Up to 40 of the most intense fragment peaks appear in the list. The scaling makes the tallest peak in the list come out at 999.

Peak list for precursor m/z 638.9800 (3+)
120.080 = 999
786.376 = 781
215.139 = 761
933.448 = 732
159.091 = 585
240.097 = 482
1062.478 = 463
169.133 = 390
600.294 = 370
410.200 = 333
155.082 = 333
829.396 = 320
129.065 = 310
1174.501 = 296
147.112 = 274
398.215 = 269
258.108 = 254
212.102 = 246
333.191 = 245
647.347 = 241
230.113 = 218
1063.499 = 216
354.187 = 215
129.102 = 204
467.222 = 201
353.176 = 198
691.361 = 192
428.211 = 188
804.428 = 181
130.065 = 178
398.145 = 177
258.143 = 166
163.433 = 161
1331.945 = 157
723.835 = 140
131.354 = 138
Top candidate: EQLGPVTQEFWD[Dehydrated]NLEK
Probability correct: 0.55
Alternatives: EQLGPVTQEFWDNLE[Dehydrated]K, probability 0.35
Observed mass: 1913.918 Da
Ions assigned under the best match: 147.112 [y1], 600.294 [y5], 786.376 [y6], 933.448 [y7], 467.222 [y7(2+)], 1062.478 [y8], 829.396 [y14(2+)], 258.108 [b2], 428.211 [b4], 129.102 [y1-18], 258.143 [y2-18], 130.065 [y2-17(2+)], 240.097 [b2-18], 353.176 [b3-18], 410.200 [b4-18], 230.113 [a2], 155.082 [int GP], 398.145 [int WD[Dehydrated]N], 120.080 [F immonium], 159.091 [W immonium]

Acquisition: The sample was prepared from Homo sapiens. Sample conditions: material: L-PRF conditioned medium; extract: conditioned medium, 3 kDa ultrafiltration. The protease used was trypsin. Measured on LTQ Orbitrap Elite (HCD).